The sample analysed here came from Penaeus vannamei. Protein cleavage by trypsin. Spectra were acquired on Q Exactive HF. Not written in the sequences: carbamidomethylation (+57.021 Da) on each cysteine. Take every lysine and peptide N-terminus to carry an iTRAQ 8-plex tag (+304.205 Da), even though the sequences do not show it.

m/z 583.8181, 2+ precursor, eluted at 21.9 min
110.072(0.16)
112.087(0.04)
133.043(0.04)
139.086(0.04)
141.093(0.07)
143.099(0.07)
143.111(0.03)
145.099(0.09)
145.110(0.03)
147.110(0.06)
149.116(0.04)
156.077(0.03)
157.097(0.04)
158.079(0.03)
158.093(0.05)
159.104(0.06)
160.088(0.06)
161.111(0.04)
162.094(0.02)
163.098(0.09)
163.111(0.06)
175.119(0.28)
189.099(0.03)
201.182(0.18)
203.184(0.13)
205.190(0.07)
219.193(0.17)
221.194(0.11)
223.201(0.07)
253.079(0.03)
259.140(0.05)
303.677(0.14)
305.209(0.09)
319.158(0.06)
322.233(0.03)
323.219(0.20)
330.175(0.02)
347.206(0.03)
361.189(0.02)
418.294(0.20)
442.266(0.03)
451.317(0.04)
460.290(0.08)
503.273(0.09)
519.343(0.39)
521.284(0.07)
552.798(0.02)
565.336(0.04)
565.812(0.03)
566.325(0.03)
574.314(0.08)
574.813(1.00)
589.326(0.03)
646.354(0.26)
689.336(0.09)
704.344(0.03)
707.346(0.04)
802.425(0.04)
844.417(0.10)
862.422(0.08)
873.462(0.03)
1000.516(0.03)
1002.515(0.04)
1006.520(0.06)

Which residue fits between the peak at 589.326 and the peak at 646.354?
The peaks are 57.028 apart, matching glycine (G) with residue mass 57.021.

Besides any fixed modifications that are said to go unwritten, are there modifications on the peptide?
The answer is no.

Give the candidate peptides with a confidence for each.
TDGEIATR 99%

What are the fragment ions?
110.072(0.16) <?>
112.087(0.04) <imm. R-NH3>
133.043(0.04) <?>
139.086(0.04) <?>
141.093(0.07) <?>
143.099(0.07) <?>
143.111(0.03) <?>
145.099(0.09) <?>
145.110(0.03) <?>
147.110(0.06) <?>
149.116(0.04) <?>
156.077(0.03) <?>
157.097(0.04) <?>
158.079(0.03) <?>
158.093(0.05) <y1-NH3>
159.104(0.06) <?>
160.088(0.06) <?>
161.111(0.04) <?>
162.094(0.02) <?>
163.098(0.09) <?>
163.111(0.06) <?>
175.119(0.28) <y1>
189.099(0.03) <?>
201.182(0.18) <?>
203.184(0.13) <?>
205.190(0.07) <?>
219.193(0.17) <?>
221.194(0.11) <?>
223.201(0.07) <?>
253.079(0.03) <?>
259.140(0.05) <y2-NH3>
303.677(0.14) <?>
305.209(0.09) <?>
319.158(0.06) <?>
322.233(0.03) <?>
323.219(0.20) <?>
330.175(0.02) <y3-NH3>
347.206(0.03) <y3>
361.189(0.02) <?>
418.294(0.20) <?>
442.266(0.03) <?>
451.317(0.04) <?>
460.290(0.08) <y4>
503.273(0.09) <b2-H2O>
519.343(0.39) <?>
521.284(0.07) <b2>
552.798(0.02) <?>
565.336(0.04) <?>
565.812(0.03) <?>
566.325(0.03) <?>
574.314(0.08) <?>
574.813(1.00) <parent-H2O++>
589.326(0.03) <y5>
646.354(0.26) <y6>
689.336(0.09) <b4-H2O>
704.344(0.03) <?>
707.346(0.04) <b4>
802.425(0.04) <b5-H2O>
844.417(0.10) <?>
862.422(0.08) <?>
873.462(0.03) <b6-H2O>
1000.516(0.03) <?>
1002.515(0.04) <?>
1006.520(0.06) <?>

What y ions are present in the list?
y1, y3, y4, y5 and y6.